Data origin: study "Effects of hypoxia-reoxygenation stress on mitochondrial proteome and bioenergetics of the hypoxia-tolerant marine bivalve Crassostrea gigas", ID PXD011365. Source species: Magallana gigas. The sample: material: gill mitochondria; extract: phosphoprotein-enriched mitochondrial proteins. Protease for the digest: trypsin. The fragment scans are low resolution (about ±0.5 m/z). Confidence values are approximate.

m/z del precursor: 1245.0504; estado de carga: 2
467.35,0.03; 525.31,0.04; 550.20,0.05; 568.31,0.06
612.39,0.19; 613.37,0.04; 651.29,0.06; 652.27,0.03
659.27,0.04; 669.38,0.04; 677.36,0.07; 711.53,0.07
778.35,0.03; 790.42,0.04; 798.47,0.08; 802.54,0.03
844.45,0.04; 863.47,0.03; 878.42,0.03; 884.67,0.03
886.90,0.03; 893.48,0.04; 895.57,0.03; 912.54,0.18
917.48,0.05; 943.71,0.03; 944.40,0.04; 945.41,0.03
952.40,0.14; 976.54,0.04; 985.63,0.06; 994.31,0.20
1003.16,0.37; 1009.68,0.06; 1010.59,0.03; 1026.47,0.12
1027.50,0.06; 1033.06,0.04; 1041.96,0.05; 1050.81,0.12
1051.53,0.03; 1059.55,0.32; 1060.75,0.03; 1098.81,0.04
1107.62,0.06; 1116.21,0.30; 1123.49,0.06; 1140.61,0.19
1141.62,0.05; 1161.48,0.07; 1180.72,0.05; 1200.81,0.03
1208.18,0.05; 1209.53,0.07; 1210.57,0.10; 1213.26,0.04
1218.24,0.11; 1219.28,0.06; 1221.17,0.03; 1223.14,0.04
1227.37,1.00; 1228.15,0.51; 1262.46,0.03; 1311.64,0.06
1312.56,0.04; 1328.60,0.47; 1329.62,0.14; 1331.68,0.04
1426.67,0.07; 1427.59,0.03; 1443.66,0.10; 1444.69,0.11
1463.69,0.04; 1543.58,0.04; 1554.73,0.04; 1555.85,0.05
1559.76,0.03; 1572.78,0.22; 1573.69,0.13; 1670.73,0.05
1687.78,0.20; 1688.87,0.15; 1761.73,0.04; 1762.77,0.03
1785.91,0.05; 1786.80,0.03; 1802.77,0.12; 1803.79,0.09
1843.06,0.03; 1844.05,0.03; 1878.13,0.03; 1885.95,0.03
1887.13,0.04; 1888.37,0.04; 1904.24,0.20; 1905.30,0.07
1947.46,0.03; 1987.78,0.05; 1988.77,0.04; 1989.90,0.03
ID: EEIITTDDEDTSNNNSVSGSHPK
Match probability: 99%
Other possibilities: -
Modified residues: none
Formula: C99H157N29O46
Precursor mass error: +1.0 ppm
Intensity explained: 57%
Bond coverage: 17 of 22
Identified fragments: 467.35 (b4-H2O); 525.31 (y5); 568.31 (b5-H2O); 612.39 (y6); 613.37 (y6 isotope); 669.38 (b6-H2O); 711.53 (y7); 798.47 (y8); 802.54 (b7); 844.45 (y16++); 895.57 (y9-NH3); 912.54 (y9); 917.48 (b8); 952.40 (y18++); 1003.16 (y19++); 1026.47 (y10); 1027.50 (y10 isotope); 1050.81 (y20-H2O++); 1059.55 (y20++); 1116.21 (y21++); 1140.61 (y11); 1141.62 (y11 isotope); 1161.48 (b10); 1180.72 (y22++); 1209.53 (y12-H2O); 1210.57 (y12-NH3); 1311.64 (y13-NH3); 1312.56 (y13-NH3 isotope); 1328.60 (y13); 1329.62 (y13 isotope); 1331.68 (b12-H2O); 1426.67 (y14-NH3); 1427.59 (y14-NH3 isotope); 1443.66 (y14); 1444.69 (y14 isotope); 1463.69 (b13); 1554.73 (y15-H2O); 1559.76 (b14-H2O); 1572.78 (y15); 1573.69 (y15 isotope); 1670.73 (y16-NH3); 1687.78 (y16); 1688.87 (y16 isotope); 1761.73 (b16-NH3); 1762.77 (b16-NH3 isotope); 1802.77 (y17); 1803.79 (y17 isotope); 1987.78 (y19-NH3); 1988.77 (y19-NH3 isotope)